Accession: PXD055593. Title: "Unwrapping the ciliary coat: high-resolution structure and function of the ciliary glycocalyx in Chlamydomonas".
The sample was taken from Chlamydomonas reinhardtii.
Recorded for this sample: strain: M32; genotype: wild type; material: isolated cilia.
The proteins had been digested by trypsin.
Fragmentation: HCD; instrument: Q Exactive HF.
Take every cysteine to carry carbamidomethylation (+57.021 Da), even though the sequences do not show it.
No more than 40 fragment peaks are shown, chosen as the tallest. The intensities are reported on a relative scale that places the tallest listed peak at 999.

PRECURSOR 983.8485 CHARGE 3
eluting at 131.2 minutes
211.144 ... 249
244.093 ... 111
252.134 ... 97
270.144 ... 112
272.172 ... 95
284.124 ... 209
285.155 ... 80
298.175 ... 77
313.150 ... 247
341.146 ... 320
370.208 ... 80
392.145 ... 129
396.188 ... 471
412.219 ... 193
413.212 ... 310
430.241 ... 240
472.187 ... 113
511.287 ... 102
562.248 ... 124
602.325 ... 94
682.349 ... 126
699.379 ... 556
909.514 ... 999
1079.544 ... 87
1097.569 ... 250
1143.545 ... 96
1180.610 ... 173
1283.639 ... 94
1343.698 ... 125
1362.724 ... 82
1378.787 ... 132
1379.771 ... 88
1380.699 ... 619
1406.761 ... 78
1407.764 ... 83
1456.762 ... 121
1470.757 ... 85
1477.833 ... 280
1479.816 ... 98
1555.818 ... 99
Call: VPISDIM[Oxidation]RPGSSLTVPGEGMPLPATPSAR
How sure: high
Elemental formula: C127H213N35O41S2
Calculated monoisotopic mass: 2948.5100 Da
Mass error: +4.6 ppm
Explained intensity: 62%
Backbone bonds with an ion: 8 of 28
Precursor neutral mass: 2948.524 Da
Order not fixed by the main ion series: V1-T14, G17-E18, G19-M20, P21-L22, A24-T25, P26-R29
Fragment matches:
ion	m/z
y9	909.514
y14	1380.699
y7	699.379
int(PGEG)	341.146
y4-17	413.212
y11	1097.569
int(PI)	211.144
y4	430.241
int(PGE)	284.124
y7-17	682.349
int(PGEGM)	472.187
int(PAT)	270.144
int(GEG)	244.093
int(PAT-18)	252.134
y13	1283.639
y6	602.325
b14	1470.757
b14-64+i	1407.764
b14-64	1406.761
int(PIS)	298.175